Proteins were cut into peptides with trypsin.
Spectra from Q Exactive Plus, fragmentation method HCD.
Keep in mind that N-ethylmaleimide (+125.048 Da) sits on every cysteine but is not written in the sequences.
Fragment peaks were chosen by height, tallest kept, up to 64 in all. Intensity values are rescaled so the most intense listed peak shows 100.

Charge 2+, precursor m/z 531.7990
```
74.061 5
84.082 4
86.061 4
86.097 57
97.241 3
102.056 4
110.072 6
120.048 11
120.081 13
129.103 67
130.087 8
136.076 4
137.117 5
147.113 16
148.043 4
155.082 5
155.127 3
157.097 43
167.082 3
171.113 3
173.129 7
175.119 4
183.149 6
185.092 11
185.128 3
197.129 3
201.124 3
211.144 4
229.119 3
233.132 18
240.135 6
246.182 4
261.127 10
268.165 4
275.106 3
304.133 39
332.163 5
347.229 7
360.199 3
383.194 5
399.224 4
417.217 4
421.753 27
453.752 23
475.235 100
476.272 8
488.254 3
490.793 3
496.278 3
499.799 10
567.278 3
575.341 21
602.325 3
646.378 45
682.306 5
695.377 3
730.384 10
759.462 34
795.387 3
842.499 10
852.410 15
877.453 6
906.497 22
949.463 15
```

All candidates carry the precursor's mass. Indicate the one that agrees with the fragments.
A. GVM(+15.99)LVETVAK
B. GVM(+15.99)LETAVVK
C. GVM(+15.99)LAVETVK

Selected: C, GVM(+15.99)LAVETVK. Matched b and y ions per candidate: 8 for A, 9 for B and 13 for C.

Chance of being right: 0.99
Peak identities: T immonium = 74.061; K-NH3 immonium = 84.082; L/I immonium = 86.097; E immonium = 102.056; a2 = 129.103; y1-NH3 = 130.087; y1 = 147.113; b2 = 157.097; int. AV = 171.113; int. TV-CO = 173.129; int. LA = 185.128; int. TV = 201.124; int. VE = 229.119; int. M(+15.99)L-CO = 233.132; b3-CH4SO = 240.135; y2 = 246.182; int. M(+15.99)L = 261.127; b3 = 304.133; int. M(+15.99)LA = 332.163; y3 = 347.229; int. VM(+15.99)L = 360.199; b4 = 417.217; y8-CH4SO++ = 421.753; y8++ = 453.752; y4 = 476.272; b5 = 488.254; precursor-CH4SO++ = 499.799; y5 = 575.341; y6 = 646.378; y7 = 759.462; y8-CH4SO = 842.499; y8 = 906.497
Likely interfering peptide: IPGIDQYEK (2+, m/z 531.78): b2 = 211.144; b3 = 268.165; b5 = 496.278; y4 = 567.278; y5 = 682.306; y6 = 795.387; y7 = 852.410; y8 = 949.463